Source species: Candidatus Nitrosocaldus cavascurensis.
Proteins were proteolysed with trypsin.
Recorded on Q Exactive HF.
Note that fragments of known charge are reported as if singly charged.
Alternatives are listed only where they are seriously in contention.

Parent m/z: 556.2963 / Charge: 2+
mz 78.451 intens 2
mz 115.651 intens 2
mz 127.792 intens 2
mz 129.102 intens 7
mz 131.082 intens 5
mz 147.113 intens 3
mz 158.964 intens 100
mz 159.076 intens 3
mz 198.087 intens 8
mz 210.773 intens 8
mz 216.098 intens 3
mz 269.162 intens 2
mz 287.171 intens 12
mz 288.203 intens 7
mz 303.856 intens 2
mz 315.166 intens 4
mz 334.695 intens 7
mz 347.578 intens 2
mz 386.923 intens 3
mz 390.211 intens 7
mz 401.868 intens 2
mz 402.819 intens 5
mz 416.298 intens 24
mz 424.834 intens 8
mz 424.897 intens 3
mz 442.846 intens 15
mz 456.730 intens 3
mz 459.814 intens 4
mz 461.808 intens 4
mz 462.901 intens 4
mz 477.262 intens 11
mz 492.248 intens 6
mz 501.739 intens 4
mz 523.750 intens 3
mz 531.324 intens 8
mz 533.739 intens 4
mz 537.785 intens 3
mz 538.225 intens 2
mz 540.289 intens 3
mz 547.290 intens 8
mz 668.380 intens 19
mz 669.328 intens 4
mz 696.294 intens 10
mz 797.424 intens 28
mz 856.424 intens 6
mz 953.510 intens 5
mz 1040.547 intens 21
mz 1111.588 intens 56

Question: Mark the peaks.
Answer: 129.102 y1-H2O, 131.082 a2, 147.113 y1, 159.076 b2, 198.087 b3-H2O, 216.098 b3, 287.171 a4, 315.166 b4, 334.695 y5 2+, 390.211 y6-H2O 2+, 416.298 y3, 477.262 y8 2+, 531.324 y4, 547.290 parent-H2O 2+, 668.380 y5, 696.294 b7, 797.424 y6, 953.510 y8, 1040.547 y9, 1111.588 parent

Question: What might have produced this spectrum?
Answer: ASGVEHDIRK
Confidence: near certain
Other contenders: none found

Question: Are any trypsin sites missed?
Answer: 1 missed, following R9.